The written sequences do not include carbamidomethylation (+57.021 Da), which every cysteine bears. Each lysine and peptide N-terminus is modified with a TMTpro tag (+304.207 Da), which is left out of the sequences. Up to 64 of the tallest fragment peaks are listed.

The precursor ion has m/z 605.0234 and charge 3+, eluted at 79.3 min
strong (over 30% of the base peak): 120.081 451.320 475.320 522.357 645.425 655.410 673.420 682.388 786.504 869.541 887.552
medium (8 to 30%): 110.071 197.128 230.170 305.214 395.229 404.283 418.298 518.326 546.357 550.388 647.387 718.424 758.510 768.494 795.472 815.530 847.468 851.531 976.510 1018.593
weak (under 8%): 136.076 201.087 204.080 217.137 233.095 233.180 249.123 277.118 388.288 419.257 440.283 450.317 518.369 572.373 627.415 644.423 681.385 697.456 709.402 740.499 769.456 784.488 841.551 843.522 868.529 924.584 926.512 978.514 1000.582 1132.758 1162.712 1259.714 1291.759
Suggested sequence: VAPTLTMLCAK
Reliability: near certain, 99%
Molecular formula: C68[13C]14H143N15[15N]4O21S2
Theoretical neutral mass: 1812.0498 Da
Precursor mass error: -0.8 ppm
Share of listed intensity explained: 67%
Bond coverage: 10 of 10
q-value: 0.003
Peak labels:
- 233.095: TM internal
- 305.214: cleaved tag
- 404.283: b_1+
- 451.320: y_1+
- 475.320: b_2+
- 522.357: y_2+
- 572.373: b_3+
- 645.425: a_4+
- 655.410: b_4-H2O+
- 673.420: b_4+
- 682.388: y_3+
- 758.510: a_5+
- 768.494: b_5-H2O+
- 786.504: b_5+
- 795.472: y_4+
- 869.541: b_6-H2O+
- 887.552: b_6+
- 926.512: y_5+
- 1000.582: b_7-H2O+
- 1018.593: b_7+

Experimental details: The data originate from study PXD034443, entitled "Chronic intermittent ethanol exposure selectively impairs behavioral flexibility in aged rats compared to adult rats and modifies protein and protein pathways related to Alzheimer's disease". The sample comes from Rattus norvegicus. Recorded for this sample: material: hippocampus; time: young adult (8 weeks old at start); tmt mix: ethanol gavage and water gavage rats; fraction: 21. The enzyme used for digestion was trypsin. Tandem mass spectra were obtained on Q Exactive HF.